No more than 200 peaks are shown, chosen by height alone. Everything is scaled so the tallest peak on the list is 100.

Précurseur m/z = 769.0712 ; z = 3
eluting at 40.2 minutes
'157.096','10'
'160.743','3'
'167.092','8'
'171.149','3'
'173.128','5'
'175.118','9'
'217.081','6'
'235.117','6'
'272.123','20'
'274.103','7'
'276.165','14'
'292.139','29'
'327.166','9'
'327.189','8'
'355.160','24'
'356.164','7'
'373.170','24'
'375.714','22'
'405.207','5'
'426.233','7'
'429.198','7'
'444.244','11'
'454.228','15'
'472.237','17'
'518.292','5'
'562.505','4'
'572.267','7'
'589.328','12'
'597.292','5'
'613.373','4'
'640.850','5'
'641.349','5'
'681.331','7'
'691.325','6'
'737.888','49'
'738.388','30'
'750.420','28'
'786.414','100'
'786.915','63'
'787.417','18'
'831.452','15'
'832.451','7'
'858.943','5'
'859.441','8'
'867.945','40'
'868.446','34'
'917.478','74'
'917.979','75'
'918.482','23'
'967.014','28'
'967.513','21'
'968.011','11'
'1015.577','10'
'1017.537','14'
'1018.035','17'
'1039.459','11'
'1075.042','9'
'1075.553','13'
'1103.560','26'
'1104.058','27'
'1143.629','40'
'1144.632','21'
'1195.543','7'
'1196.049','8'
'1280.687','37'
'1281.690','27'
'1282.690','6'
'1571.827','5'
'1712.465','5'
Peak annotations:
175.118 → y1
276.165 → y2
405.207 → y3
518.292 → y4
589.328 → y5
831.452 → y7
1015.577 → y9
1143.629 → y11
1280.687 → y12
640.850 → y12^2+
737.888 → y13^2+
1571.827 → y14
786.414 → y14^2+
867.945 → y15^2+
917.478 → y16^2+
967.014 → y17^2+
1017.537 → y18^2+
1075.042 → y19^2+
1103.560 → y20^2+
157.096 → b2
272.123 → b3
373.170 → b4
472.237 → b5
681.331 → b13^2+
858.943 → b16^2+
355.160 → b4-H2O
454.228 → b5-H2O
444.244 → a5
217.081 → int(DT)
274.103 → int(GDT)
292.139 → int(PH[Carbamidomethyl])
429.198 → int(PH[Carbamidomethyl]H)
356.164 → b4-H2O isotope
641.349 → y12^2+ isotope
738.388 → y13^2+ isotope
786.915 → y14^2+ isotope
787.417 → y14^2+ 2nd isotope
832.451 → y7 isotope
859.441 → b16^2+ isotope
868.446 → y15^2+ isotope
917.979 → y16^2+ isotope
918.482 → y16^2+ 2nd isotope
967.513 → y17^2+ isotope
968.011 → y17^2+ 2nd isotope
1018.035 → y18^2+ isotope
1104.058 → y20^2+ isotope
1144.632 → y11 isotope
1281.690 → y12 isotope
1282.690 → y12 2nd isotope
Best candidate: VGDTVVYPH[Carbamidomethyl]HGAALIEAIETR [favoured]

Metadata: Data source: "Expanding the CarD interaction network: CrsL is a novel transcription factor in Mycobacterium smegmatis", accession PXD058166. The analysed material came from Mycolicibacterium smegmatis. Conditions of this sample: material: cells; genotype: CarD-FLAG; treatment: anhydrotetracycline induction; dose: 1 ng/mL anhydrotetracycline; time: stationary phase (24 h); medium: Middlebrook 7H9 with 0.2% glycerol and 0.05% Tween 80; extract: anti-FLAG immunoprecipitation eluate. Protease for the digest: trypsin. Mass spectrometer: Orbitrap Fusion Lumos. Fragmentation method: HCD.